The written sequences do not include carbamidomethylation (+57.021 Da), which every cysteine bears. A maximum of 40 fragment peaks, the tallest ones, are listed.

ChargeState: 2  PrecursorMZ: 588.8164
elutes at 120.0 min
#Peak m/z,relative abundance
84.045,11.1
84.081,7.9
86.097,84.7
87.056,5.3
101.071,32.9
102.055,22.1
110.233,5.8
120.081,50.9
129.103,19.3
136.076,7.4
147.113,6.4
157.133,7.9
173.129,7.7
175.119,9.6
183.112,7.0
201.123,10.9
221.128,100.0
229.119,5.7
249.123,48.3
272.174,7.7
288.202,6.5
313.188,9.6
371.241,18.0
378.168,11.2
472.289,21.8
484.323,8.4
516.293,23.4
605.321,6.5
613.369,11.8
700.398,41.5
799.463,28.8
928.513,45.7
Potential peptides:
- TFEVSELPVR (confidence 0.99)
Modifications: none
Calculated mass: 1175.6186 Da
Precursor mass error: -0.3 ppm
Backbone bonds with an ion: 7 of 9
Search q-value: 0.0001
Measured neutral mass: 1175.618 Da
Residues the ladder does not order: T1-F2, P8-V9
Fragment matches: 84.045 = E-H2O immonium, 86.097 = L/I immonium, 102.055 = E immonium, 120.081 = F immonium, 175.119 = y1, 201.123 = int. EV-CO, 221.128 = a2, 229.119 = int. EV, 249.123 = b2, 371.241 = y3, 378.168 = b3, 484.323 = y4, 613.369 = y5, 700.398 = y6, 799.463 = y7, 928.513 = y8

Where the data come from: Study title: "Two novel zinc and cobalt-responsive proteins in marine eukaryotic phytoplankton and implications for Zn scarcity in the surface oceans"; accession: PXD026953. Conditions of this sample: organism: Thalassiosira pseudonana; strain: CCMP1335; material: whole cells; treatment: zinc added (no cobalt); time: log phase; medium: EDTA-buffered trace metal seawater medium. The digest was prepared with trypsin. Acquisition instrument: Q Exactive.